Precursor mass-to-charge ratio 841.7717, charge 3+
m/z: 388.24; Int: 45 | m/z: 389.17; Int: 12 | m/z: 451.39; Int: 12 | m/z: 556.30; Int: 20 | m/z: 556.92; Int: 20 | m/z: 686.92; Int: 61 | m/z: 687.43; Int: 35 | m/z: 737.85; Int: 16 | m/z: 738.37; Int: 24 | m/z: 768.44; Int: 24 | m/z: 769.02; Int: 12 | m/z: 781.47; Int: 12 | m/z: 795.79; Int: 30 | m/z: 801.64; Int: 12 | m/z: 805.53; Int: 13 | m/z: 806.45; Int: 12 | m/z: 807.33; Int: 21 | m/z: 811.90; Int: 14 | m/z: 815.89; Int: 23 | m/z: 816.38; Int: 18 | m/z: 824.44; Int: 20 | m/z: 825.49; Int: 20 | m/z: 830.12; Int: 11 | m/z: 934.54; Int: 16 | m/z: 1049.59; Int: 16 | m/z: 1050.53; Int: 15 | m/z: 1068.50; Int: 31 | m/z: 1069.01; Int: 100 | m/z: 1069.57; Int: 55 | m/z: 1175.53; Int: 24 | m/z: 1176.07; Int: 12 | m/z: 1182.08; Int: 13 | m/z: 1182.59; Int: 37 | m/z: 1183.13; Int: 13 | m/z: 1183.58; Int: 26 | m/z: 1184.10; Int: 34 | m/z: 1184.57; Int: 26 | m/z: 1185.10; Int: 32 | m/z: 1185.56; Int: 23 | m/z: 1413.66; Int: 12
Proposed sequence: [+304.2071]-SSLNLDDFTDLIERPDGGVR (very likely)
Mods: a TMTpro tag on the N-terminus; Calculated mass: 2522.2937 Da; Error: -0.2 ppm; Matched intensity: 30%; Cleavages seen: 5 of 19; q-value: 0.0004; Protein: Nicotinate-nucleotide--dimethylbenzimidazole phosphoribosyltransferase (cobT, A0A291Q6R8); Organism: Streptomyces formicae; Observed mass: 2522.293 Da
Labelled peaks: b16(2+) at 1069.01; y4 at 388.24; y14(2+) at 795.79; b19(2+) at 1175.53; y10(2+) at 556.30; b7 at 1049.59; y13(2+) at 737.85; b6 at 934.54; a2 at 451.39; y4 M+1 at 389.17

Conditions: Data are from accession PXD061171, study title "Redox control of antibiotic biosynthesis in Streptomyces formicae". Source organism: Streptomyces formicae. Sample conditions: material: whole-cell biomass; medium: SFM agar; time: 5 days growth. Protease for the digest: trypsin. Instrument used: Orbitrap Eclipse. Fragmentation used: CID. MS2 resolution: low (0.5 m/z tolerance).